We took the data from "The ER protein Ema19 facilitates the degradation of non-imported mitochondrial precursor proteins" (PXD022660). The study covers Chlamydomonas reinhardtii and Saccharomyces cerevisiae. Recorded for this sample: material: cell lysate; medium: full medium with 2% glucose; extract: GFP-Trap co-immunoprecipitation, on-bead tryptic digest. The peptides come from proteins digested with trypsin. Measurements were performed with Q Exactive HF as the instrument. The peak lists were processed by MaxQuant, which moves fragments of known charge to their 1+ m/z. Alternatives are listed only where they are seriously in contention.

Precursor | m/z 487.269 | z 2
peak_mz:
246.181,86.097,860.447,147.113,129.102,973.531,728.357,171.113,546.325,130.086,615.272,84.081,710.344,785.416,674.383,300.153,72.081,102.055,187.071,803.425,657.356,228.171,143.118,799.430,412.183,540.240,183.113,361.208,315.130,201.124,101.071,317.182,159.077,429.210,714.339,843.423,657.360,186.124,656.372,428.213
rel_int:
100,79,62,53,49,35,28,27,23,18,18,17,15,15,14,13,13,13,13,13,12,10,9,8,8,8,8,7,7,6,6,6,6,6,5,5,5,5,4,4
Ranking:
1. LGEQGKDVK	high
Mods: none; Theoretical neutral mass: 972.5240 Da; Protein's organism: Saccharomyces cerevisiae; Neutral mass: 972.523 Da; Residues the ladder does not order: G5-K6
Assigned peaks: imm V at 72.081; imm K-NH3 at 84.081; imm L/I at 86.097; imm Q at 101.071; imm E at 102.055; y1-H2O at 129.102; y1-NH3 at 130.086; a2 at 143.118; y1 at 147.113; GE-CO internal at 159.077; b2 at 171.113; GK internal at 186.124; GE internal at 187.071; y2-H2O at 228.171; y2 at 246.181; b3 at 300.153; GEQ internal at 315.130; y3 at 361.208; b4 at 428.213; QGKD internal at 429.210; y5 at 546.325; y6-H2O at 656.372; y6-NH3 at 657.356; y6 at 674.383; b7-H2O at 710.344; b7 at 728.357; y7-H2O at 785.416; y7 at 803.425; y8-NH3 at 843.423; y8 at 860.447; prec at 973.531